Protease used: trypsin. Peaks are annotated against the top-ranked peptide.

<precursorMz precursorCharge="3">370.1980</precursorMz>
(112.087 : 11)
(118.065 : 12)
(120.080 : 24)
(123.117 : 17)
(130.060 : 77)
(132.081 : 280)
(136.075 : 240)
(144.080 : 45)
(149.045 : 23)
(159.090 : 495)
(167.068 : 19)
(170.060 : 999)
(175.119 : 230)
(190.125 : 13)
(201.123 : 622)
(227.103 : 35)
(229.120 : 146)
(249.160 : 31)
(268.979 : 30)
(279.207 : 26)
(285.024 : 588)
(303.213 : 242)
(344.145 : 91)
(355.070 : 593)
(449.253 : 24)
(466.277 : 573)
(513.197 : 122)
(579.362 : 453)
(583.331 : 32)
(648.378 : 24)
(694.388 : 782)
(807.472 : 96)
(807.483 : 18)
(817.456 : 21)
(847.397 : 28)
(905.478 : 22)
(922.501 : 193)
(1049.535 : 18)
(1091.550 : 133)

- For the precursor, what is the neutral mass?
  1107.572 Da = 3 × (m/z − 1.00728).

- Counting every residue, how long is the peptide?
  The peptide is 8 residues long.

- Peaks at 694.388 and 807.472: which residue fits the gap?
  The two peaks differ by 113.084; this matches leucine or isoleucine (L/I), residue mass 113.084.

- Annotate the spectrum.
  y5	694.388
int(DL-CO)	201.123
y3	466.277
imm W	159.090
y4	579.362
y2	303.213
imm Y	136.075
y1	175.119
y7	922.501
int(DL)	229.120
y6	807.472
int(DLD)	344.145
y3-NH3	449.253
y7-NH3	905.478
imm R-NH3	112.087

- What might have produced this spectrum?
  WDLDLYKR - 0.99

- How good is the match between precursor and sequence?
  The theoretical value, m/z 370.1977, yields a relative error of +0.8 ppm.

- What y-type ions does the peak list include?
  y1, y2, y3, y4, y5, y6 and y7.